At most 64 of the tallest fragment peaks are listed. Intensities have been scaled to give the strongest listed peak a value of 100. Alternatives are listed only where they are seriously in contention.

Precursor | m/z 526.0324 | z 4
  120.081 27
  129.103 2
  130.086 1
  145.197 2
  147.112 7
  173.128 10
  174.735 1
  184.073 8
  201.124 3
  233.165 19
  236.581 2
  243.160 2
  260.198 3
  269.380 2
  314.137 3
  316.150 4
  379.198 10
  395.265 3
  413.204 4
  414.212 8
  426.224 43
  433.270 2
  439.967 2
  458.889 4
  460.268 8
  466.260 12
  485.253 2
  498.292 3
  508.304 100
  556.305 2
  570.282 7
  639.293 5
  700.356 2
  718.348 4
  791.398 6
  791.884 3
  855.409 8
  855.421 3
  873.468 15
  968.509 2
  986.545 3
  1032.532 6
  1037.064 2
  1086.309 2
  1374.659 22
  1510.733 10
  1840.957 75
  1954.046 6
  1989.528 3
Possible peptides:
- FITARPEYHLGNIEEALK, 0.90
Modifications: none
Molecular formula: C96H149N25O28
Theoretical neutral mass: 2100.1004 Da
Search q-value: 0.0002
Protein: protein-serine/threonine phosphatase (LOC113499805, A0A7E5W6J7)
Taxon: Trichoplusia ni
Measured neutral mass: 2100.100 Da
Order not fixed by the main ion series: T3-H9, G11-N12, I13-E14, E15-A16
Fragment annotation:
147.112 y1
260.198 y2
460.268 y4
873.468 y8
986.545 y9
1840.957 y16
1954.046 y17
700.356 b12++
129.103 y1-H2O
130.086 y1-NH3
968.509 y17-H2O++
233.165 a2
414.212 int(YHL)
120.081 immonium F

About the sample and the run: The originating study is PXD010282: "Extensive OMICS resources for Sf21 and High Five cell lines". The study's record names Spodoptera frugiperda and Trichoplusia ni. The sample was digested using trypsin. Where isotope peaks gave a fragment's charge, it was converted to its singly charged m/z.